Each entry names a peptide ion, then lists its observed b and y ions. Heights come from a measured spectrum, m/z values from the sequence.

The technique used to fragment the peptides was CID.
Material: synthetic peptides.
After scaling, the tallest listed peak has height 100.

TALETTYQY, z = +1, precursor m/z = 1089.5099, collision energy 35
- 908.436:100 [b8]
- 780.377:65 [b7]
- 617.314:25 [b6]
- 917.425:22 [y7]
- 675.298:20 [y5]
- 804.341:10 [y6]
- 516.266:9 [b5]
- 574.251:9 [y4]
- 415.219:6 [b4]
- 473.203:4 [y3]
- 310.140:1 [y2]

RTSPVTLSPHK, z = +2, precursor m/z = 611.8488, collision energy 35
- 842.473:100 [b8]
- 538.796:76 [b10++]
- 381.224:28 [y3]
- 755.441:27 [b7]
- 1076.585:24 [b10]
- 581.341:15 [y5]
- 468.257:12 [y4]
- 541.309:12 [b5]
- 284.172:10 [y2]
- 642.357:9 [b6]
- 939.526:9 [b9]
- 682.388:6 [y6]
- 533.798:5 [y10++]
- 878.509:5 [y8]
- 1066.589:5 [y10]
- 341.698:4 [y6++]
- 345.188:4 [b3]
- 421.740:4 [b8++]
- 470.267:2 [b9++]
- 965.541:2 [y9]
- 258.156:1 [b2]
- 378.224:1 [b7++]
- 483.274:1 [y9++]

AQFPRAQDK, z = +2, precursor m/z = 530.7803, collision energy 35
- 714.389:100 [y6]
- 861.458:79 [y7]
- 431.233:77 [y7++]
- 200.103:47 [b2]
- 914.448:40 [b8]
- 799.421:21 [b7]
- 347.171:18 [b3]
- 495.262:17 [y8++]
- 262.140:9 [y2]
- 600.325:8 [b5]
- 617.337:7 [y5]
- 357.698:6 [y6++]
- 461.235:6 [y4]
- 671.362:5 [b6]
- 444.224:3 [b4]
- 390.198:2 [y3]
- 400.214:2 [b7++]
- 457.728:1 [b8++]

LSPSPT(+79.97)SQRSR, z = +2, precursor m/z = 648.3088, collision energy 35
- 548.251:100 [y9++]
- 499.724:30 [y8++]
- 633.343:17 [y5]
- 407.682:10 [y6++]
- 456.208:10 [y7++]
- 591.767:9 [y10++]
- 911.409:7 [y7]
- 546.311:3 [y4]
- 262.151:2 [y2]
- 517.737:2 [b9++]
- 814.357:2 [y6]
- 998.442:2 [y8]
- 1034.467:2 [b9]
- 385.208:1 [b4]
- 418.252:1 [y3]
- 482.261:1 [b5]
- 1095.494:1 [y9]
- 1121.499:1 [b10]